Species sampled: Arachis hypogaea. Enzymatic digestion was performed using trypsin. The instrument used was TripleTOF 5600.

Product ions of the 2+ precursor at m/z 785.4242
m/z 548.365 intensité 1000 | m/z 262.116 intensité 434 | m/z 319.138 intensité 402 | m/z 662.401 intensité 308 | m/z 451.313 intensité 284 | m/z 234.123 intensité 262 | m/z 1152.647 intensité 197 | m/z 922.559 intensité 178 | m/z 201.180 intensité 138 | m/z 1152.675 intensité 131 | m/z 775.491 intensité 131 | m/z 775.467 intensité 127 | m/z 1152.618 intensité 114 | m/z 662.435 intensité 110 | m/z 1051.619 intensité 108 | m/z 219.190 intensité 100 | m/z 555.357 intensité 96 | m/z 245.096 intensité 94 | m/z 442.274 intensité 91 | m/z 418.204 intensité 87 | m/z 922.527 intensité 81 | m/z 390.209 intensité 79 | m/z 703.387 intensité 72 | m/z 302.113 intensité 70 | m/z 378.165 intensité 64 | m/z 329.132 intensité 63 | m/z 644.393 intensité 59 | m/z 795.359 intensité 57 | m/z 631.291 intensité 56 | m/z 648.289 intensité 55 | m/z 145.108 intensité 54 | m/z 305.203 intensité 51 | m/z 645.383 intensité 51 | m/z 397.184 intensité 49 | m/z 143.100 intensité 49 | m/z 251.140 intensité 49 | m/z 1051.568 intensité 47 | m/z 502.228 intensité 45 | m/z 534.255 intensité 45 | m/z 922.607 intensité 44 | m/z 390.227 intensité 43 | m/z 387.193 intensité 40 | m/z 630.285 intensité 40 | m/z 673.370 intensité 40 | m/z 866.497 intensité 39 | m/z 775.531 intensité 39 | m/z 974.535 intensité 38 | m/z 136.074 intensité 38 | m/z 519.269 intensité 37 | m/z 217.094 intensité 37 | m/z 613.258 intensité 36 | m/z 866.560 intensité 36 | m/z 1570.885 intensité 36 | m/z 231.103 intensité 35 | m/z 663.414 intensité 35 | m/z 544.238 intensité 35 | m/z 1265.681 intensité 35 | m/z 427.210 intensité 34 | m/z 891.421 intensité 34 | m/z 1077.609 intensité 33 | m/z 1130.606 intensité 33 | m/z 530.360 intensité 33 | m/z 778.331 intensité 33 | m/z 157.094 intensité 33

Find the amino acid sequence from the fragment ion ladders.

At charge 2+, a precursor m/z of 785.4242 gives a neutral mass of 1568.834 Da.

The y series is read from the C-terminus and starts from water plus a proton (19.018):
y1 451.313: +432.295 = K(+304.21)
y2 548.365: +97.052 = P
y3 662.401: +114.036 = N
y4 775.491: +113.090 = L/I
y5 922.559: +147.068 = F
y7 1152.647: +230.088 = a gap that fits E + T (order open)
Remaining mass between the last y ion and MH+: 417.19 = a gap, left open

b series (read from the N-terminus; start 1.007, a proton):
b2 262.116: +261.109 = a gap that fits F + N (order open)
b3 319.138: +57.022 = G
b4 418.204: +99.066 = V
b6 648.289: +230.085 = a gap that fits E + T (order open)
b7 795.359: +147.070 = F

Together the steps give (261.109 Da)GV(230.085 Da)FLNPK(+304.21), with each open stretch written as its mass. Any L could be I.

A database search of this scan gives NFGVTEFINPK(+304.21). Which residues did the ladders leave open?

- NF: calculated 261.111, observed 261.109
- TE: calculated 230.090, observed 230.085
Peptide mass: 1568.851 Da (calculated).

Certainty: high
Matched peaks: GV internal at 157.094, a2 at 234.123, b2 at 262.116, b3-NH3 at 302.113, b3 at 319.138, TEF internal at 378.165, a4 at 390.209, b4 at 418.204, y1 at 451.313, b5-NH3 at 502.228, y2 at 548.365, b6-H2O at 630.285, y3-H2O at 644.393, y3-NH3 at 645.383, b6 at 648.289, y3 at 662.401, y4 at 775.491, b7-NH3 at 778.331, b7 at 795.359, b8-NH3 at 891.421, y5 at 922.559, y7 at 1152.647